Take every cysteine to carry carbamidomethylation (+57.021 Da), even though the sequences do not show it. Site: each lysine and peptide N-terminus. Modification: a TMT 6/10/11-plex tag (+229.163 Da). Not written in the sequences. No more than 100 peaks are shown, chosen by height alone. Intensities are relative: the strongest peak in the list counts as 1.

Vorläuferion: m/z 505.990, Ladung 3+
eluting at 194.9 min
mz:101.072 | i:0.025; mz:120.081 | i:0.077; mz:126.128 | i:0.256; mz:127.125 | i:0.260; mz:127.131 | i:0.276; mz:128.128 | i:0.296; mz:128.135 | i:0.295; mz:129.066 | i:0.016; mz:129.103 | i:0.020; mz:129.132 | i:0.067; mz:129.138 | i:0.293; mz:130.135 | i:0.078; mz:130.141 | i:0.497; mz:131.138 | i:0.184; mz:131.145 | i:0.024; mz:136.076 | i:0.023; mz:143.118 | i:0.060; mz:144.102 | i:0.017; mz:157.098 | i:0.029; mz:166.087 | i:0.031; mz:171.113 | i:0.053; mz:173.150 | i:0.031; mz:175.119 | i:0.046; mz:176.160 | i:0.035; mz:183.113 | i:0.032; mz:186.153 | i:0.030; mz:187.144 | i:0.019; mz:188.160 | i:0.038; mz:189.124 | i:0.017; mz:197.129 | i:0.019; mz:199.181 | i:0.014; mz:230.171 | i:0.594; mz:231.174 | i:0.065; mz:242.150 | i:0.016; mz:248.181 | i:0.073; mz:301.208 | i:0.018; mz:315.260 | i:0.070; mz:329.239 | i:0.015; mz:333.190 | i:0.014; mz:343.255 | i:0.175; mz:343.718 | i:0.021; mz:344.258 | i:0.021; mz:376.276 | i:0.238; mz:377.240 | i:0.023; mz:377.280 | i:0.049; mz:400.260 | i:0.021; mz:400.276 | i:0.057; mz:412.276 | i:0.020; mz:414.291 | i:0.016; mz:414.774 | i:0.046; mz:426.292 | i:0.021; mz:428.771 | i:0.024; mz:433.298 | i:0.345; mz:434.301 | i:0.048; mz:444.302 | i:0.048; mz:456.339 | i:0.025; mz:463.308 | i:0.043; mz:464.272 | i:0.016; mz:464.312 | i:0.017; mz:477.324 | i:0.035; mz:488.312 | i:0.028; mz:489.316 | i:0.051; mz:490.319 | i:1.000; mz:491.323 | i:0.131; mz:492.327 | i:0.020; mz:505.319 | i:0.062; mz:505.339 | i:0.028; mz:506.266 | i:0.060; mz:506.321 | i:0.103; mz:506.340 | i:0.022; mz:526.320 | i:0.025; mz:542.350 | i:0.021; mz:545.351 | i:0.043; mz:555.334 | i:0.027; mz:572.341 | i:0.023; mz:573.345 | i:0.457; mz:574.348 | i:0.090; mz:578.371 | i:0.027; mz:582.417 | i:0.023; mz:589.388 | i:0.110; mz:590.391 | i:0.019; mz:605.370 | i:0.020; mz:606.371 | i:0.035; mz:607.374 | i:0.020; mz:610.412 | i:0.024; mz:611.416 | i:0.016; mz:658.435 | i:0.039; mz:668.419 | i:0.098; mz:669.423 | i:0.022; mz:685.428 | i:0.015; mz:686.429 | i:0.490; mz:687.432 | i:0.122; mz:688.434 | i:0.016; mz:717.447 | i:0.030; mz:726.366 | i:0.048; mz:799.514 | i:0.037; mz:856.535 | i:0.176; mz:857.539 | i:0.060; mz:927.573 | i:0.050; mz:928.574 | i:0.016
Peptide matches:
1) LTELIGAVGGK (prob. 99%)
Chemical formula: C63[13C]8H124N14[15N]2O19
Monoisotopic mass: 1514.9438 Da
Intensity explained: 83%
Bond coverage: 10 of 10
Observed mass: 1514.948 Da
Order not fixed by the main ion series: none
Marked peaks: 376.276 y1, 433.298 y2, 490.319 y3, 589.388 y4, 717.447 y6, 343.255 b1, 444.302 b2, 573.345 b3, 686.429 b4, 799.514 b5, 856.535 b6, 927.573 b7, 426.292 b2-H2O, 555.334 b3-H2O, 668.419 b4-H2O, 315.260 a1, 545.351 a3, 658.435 a4, 101.072 GA-CO internal, 129.066 GA internal, 129.103 VG-CO internal, 143.118 IG-CO internal, 157.098 VG internal, 171.113 IG internal, 242.150 IGA internal, 230.171 tag ion, 126.128 tag reporter, 127.125 tag reporter, 127.131 tag reporter, 128.128 tag reporter, 128.135 tag reporter, 129.132 tag reporter, 129.138 tag reporter, 130.135 tag reporter, 130.141 tag reporter, 131.138 tag reporter, 131.145 tag reporter, 231.174 tag ion iso1, 344.258 b1 iso1, 377.280 y1 iso1, 434.301 y2 iso1, 491.323 y3 iso1, 492.327 y3 iso2, 574.348 b3 iso1, 590.391 y4 iso1, 669.423 b4-H2O iso1, 687.432 b4 iso1, 688.434 b4 iso2, 857.539 b6 iso1, 928.574 b7 iso1

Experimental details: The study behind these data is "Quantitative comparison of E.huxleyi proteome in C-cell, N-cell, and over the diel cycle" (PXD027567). The material is from Emiliania huxleyi. Protease used: trypsin. Peptides were fragmented with HCD and the spectra were recorded on Q Exactive HF.